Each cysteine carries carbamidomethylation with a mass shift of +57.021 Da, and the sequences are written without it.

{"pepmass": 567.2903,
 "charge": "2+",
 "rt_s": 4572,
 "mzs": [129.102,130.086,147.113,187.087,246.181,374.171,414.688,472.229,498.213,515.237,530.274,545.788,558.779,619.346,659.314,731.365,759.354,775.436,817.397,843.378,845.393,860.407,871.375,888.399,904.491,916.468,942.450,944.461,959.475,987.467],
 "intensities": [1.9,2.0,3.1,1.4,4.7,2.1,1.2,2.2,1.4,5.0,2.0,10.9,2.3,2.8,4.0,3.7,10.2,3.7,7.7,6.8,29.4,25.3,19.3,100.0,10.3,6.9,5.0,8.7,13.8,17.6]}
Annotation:
- 147.113: y1 +K
- 246.181: y2 +V
- 619.346: y5 +PFE
- 904.491: y7 +ER
- 515.237: b3 +(carb)-WER
- 759.354: b5 +PF
- 888.399: b6 +E
- 987.467: b7 +V
- 129.102: y1-H2O
- 130.086: y1-NH3
- 498.213: b3-NH3
- 871.375: b6-NH3
- 731.365: a5
- 860.407: a6
- 959.475: a7
- 558.779: parent-NH3^2
- 374.171: PFE internal
- 530.274: ERPF internal
Sequence: (carb)-WERPFEVK
Estimated confidence: 90%
Elemental formula: C53H76N14O14 | Calculated mass: 1132.5665 Da | Precursor error: -0.4 ppm | Intensity explained: 72% | Source protein: Alpha-1-antitrypsin (SERPINA1, P01009) | Species: Homo sapiens | Observed mass: 1132.566 Da | Order not fixed by the main ion series: E2-R3, P4-F5

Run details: In terms of species, the sample is from Homo sapiens. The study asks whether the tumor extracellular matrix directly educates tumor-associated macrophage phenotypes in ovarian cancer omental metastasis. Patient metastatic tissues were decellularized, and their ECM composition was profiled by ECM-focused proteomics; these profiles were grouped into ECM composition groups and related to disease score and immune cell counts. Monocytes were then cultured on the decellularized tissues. Proteins were digested with trypsin. Acquisition was done on Q Exactive.